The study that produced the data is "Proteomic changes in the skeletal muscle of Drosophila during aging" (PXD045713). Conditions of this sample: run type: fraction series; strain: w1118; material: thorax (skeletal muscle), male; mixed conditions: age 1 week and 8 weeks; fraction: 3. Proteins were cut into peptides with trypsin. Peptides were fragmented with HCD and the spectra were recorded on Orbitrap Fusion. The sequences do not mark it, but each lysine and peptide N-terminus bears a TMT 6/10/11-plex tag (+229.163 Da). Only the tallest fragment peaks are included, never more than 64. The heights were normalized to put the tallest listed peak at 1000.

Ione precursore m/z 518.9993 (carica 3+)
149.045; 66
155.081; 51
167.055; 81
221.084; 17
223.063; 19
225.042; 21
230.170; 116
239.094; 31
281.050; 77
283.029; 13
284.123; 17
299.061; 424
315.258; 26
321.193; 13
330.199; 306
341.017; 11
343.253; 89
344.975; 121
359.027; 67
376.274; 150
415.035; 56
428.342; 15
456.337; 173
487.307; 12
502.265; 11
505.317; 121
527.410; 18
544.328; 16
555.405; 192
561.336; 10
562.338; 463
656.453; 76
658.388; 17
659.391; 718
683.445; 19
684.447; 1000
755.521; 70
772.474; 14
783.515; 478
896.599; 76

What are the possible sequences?
LLVEVLPGEK
ID confidence: 0.99
Could also be: none close

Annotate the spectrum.
internal-PG 155.081, intact tag 230.170, internal-PGE 284.123, a1 315.258, y4-18^2 321.193, y4^2 330.199, b1 343.253, y1 376.274, a2 428.342, b2 456.337, y2-18 487.307, y2 505.317, a3 527.410, y3-18 544.328, b3 555.405, y3 562.338, a4 656.453, y4 659.391, b4 684.447, a5 755.521, y5 772.474, b5 783.515, b6 896.599

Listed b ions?
b1, b2, b3, b4, b5 and b6.

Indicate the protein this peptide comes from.
GH03980p (Hf, Q9VIQ4), residues 120 to 129.

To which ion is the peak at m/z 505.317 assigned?
The signal at m/z 505.317 is annotated y2: the last 2 residues (EK), charge 1+.

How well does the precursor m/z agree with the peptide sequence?
Calculated m/z: 519.0006; error: -2.4 ppm.